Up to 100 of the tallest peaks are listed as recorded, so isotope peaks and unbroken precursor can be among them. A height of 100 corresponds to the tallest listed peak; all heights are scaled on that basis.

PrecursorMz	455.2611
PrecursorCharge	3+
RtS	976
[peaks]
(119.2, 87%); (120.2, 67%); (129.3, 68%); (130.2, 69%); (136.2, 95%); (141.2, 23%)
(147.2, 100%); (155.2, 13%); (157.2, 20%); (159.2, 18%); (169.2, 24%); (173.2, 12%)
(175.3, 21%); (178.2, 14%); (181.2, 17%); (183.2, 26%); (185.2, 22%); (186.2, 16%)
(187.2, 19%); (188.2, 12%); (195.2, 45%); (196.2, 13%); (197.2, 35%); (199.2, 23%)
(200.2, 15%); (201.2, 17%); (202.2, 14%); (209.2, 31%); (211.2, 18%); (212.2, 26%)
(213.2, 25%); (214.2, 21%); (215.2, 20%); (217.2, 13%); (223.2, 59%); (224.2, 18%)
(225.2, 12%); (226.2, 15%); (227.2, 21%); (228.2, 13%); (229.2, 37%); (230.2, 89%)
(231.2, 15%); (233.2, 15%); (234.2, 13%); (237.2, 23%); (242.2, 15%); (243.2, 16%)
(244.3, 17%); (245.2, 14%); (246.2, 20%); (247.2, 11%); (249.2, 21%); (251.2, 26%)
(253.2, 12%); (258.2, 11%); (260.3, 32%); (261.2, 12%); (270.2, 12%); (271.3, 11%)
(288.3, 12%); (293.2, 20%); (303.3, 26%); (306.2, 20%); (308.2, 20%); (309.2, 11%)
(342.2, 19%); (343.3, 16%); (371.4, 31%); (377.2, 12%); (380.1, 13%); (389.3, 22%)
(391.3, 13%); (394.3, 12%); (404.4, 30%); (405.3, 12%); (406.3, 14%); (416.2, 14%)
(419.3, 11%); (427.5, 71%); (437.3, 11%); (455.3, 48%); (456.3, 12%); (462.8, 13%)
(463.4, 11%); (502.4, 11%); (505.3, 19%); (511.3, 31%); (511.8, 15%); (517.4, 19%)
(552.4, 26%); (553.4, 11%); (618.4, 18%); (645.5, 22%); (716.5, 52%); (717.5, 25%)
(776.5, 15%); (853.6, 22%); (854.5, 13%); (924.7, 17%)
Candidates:
1. TQLPAHAQITGVK [99%]
Formula: C60H102N18O18; Calculated monoisotopic mass: 1362.7619 Da; Precursor mass error: -0.3 ppm; Matched intensity: 26%; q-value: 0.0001; Protein: Eukaryotic translation initiation factor 3 subunit F (LOC413145, A0A7M7TFF6); Residues: 171-183; Organism: Apis mellifera; Order not shown by the fragments: T1-Q2, L3-P4
Peak annotations: 129.3 y1-H2O | 147.2 y1 | 212.2 b2-H2O | 230.2 b2 | 246.2 y2 | 303.3 y3 | 404.4 y4 | 427.5 y8++ | 511.3 b5 or y10++ | 517.4 y5 | 645.5 y6 | 716.5 y7 | 717.5 y7 isotope | 853.6 y8 | 854.5 y8 isotope | 924.7 y9

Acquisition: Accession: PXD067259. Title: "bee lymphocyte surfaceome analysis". Taxonomy: Apis mellifera. Conditions of this sample: material: hemocytes; extract: cell-surface tryptic shaving peptides. Cleavage enzyme: trypsin. Acquired on Orbitrap Exploris 240 with HCD. Fragment m/z values are accurate only to about 0.5.